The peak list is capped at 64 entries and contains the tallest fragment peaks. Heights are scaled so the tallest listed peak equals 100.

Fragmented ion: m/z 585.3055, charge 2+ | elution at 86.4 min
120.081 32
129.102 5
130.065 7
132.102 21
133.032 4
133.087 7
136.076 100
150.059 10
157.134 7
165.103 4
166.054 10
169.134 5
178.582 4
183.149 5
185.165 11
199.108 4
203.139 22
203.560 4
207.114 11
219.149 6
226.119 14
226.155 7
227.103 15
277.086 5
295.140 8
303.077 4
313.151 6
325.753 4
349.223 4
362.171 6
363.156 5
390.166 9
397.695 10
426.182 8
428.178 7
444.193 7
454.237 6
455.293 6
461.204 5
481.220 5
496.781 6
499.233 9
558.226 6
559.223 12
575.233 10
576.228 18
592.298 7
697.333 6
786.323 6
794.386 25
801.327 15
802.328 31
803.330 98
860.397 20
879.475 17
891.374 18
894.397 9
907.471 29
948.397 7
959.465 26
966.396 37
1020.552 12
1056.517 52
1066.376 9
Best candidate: LPVYRDYIM
Estimated confidence: confident, 99%
Mods: none
Error: +1.2 ppm
Bond coverage: 6 of 8
From protein: 2-acylglycerol O-acyltransferase 3 (MOGAT3, Q86VF5)
Protein positions: 154-162
Neutral mass: 1168.596 Da
Stretches of unproven order: R5-Y7
Identified fragments:
  136.08 Imm-Y
  150.06 y1+
  183.15 a2+
  454.24 b7++
  697.33 y5+
  794.39 int(PVYRDY)
  860.40 y6+
  879.48 a7+
  907.47 b7+
  959.47 y7+
  1020.55 b8+
  1056.52 y8+
Probable co-eluting peptide: MPQSMPEYAL (2+), giving y1+ 132.10, y2+ 203.14, b4+ 444.19, b5+ 575.23, y5+ 592.30, b7+ 801.33

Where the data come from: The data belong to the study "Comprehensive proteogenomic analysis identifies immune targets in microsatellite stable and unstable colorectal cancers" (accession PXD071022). Sample species: Homo sapiens. Conditions of this sample: material: primary tumor tissue (rectum); clinical group: rectum adenocarcinoma; extract: HLA class I peptides (W6/32 immunoprecipitation). Peptides analyzed as is, no protease digest. Instrument: Orbitrap Ascend.